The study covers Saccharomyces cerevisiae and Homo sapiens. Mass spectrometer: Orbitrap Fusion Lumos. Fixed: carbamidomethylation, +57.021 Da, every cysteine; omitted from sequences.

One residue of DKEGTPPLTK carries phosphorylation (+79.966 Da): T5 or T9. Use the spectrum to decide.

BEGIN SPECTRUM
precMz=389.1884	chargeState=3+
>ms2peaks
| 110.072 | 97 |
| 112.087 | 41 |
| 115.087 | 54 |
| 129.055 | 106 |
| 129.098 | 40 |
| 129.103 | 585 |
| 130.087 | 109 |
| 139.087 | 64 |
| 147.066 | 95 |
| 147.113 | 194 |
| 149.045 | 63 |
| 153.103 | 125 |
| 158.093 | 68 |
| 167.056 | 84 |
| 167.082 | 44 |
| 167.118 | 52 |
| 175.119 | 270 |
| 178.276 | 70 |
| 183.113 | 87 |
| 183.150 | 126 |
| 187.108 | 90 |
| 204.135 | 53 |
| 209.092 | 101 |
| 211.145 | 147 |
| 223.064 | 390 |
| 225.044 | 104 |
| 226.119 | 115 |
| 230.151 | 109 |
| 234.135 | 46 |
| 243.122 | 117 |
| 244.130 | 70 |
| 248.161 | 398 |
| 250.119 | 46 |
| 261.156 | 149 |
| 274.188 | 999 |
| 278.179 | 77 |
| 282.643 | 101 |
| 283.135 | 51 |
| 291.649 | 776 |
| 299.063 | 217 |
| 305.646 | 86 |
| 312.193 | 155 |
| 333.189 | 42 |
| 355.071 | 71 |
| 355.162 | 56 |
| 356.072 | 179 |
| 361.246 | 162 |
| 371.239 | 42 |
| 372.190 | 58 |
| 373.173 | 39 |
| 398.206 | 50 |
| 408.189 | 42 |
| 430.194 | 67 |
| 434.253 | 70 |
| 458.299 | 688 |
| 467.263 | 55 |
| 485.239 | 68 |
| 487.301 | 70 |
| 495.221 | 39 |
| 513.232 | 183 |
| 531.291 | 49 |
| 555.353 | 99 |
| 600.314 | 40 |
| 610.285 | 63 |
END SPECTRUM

The site is T5, and the peptide is written DKEGT[+79.9663]PPLTK. T5 fits y2 at 248.161, y3 at 361.246 and y4 at 458.299; the alternative, T9, fails to.

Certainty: 0.99
Fragment assignments: 129.103 is y1-H2O; 130.087 is y1-NH3; 147.113 is y1; 226.119 is b2-H2O; 230.151 is y2-H2O; 244.130 is b2; 248.161 is y2; 278.179 is y5++; 305.646 is b6-H3PO4++; 312.193 is int PLT; 355.162 is b3-H2O; 361.246 is y3; 373.173 is b3; 430.194 is b4; 458.299 is y4; 513.232 is b5-H3PO4; 555.353 is y5; 610.285 is b6-H3PO4